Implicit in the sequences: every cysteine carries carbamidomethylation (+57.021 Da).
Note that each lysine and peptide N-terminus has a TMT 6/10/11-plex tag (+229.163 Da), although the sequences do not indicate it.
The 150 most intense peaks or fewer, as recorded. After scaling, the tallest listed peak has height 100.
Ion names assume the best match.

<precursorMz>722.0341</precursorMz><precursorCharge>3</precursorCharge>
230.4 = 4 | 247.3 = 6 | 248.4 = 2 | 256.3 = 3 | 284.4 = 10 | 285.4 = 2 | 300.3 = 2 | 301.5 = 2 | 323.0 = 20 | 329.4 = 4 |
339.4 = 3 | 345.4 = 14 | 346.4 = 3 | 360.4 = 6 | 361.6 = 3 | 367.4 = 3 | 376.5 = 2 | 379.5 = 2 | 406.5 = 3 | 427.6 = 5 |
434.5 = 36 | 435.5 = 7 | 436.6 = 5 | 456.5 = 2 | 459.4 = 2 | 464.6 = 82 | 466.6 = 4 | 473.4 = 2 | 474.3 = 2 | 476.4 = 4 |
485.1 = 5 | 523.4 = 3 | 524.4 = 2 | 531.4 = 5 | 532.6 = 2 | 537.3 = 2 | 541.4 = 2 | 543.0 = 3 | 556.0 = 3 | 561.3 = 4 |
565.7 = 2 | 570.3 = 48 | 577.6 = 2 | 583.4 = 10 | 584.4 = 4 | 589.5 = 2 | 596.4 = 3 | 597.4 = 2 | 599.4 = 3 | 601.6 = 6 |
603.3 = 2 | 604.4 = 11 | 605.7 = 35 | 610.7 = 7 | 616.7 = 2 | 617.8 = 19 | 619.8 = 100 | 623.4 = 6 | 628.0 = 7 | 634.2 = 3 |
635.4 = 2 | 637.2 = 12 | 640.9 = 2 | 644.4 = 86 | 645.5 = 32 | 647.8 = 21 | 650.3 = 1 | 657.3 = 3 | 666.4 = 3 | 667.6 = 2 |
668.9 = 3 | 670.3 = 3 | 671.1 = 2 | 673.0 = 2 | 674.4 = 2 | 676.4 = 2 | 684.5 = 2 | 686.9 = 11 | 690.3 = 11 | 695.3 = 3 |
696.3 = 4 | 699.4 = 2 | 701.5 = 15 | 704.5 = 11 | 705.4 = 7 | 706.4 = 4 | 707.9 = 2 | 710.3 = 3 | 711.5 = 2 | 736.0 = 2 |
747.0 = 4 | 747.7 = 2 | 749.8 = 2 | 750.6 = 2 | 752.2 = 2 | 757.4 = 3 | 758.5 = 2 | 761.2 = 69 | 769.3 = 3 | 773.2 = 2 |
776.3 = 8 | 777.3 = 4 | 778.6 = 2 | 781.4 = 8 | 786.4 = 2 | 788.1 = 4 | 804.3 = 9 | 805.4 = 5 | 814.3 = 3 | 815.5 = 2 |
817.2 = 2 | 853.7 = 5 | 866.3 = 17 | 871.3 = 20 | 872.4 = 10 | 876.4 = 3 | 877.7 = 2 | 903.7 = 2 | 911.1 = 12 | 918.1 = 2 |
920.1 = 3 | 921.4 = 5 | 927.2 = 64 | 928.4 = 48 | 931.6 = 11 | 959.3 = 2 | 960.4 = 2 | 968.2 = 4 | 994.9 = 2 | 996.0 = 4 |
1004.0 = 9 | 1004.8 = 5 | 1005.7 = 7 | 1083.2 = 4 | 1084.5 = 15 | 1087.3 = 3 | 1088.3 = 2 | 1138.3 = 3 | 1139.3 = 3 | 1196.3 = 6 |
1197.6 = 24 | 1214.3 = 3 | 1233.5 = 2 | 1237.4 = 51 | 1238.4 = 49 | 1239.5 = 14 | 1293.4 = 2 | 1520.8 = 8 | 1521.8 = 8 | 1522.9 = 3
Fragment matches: 345.4 = y3 +P(ox)GR, 531.4 = y5 +GE, 644.4 = y6 +P(ox), 323.0 = y6^2, 757.4 = y7 +L, 927.2 = y9 +P(ox)G, 464.6 = y9^2, 647.8 = y13^2, 866.3 = y18^2, 434.5 = b2 +GF, 604.4 = b4 +P(ox)G, 701.5 = b5 +P, 871.3 = b7 +P(ox)G, 570.3 = b10^2 +PP(ox)G, 704.5 = b13^2 +VP(ox)G, 1520.8 = b14 +L, 761.2 = b14^2, 435.5 = b2 13C, 532.6 = y5 13C, 645.5 = y6 13C, 872.4 = b7 13C, 928.4 = y9 13C, 1521.8 = b14 13C
Match: GFP(ox)GPP(ox)GPP(ox)GVP(ox)GLP(ox)GEP(ox)GR
Confidence: moderate
Other contenders: none
Measured neutral mass: 2163.080 Da

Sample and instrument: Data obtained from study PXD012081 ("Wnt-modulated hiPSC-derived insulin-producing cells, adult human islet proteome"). The specimen is from Homo sapiens. Sample conditions: run type: fraction series; material: hiPSC-derived pancreatic endocrine cells and adult pancreatic islets (mixed in TMT pool); extract: basic pH reversed-phase peptide fraction. The protease here was trypsin. The measurements used Orbitrap Fusion as the mass spectrometer and CID for fragmentation. Fragments were measured at unit resolution, so match them within 0.5 m/z.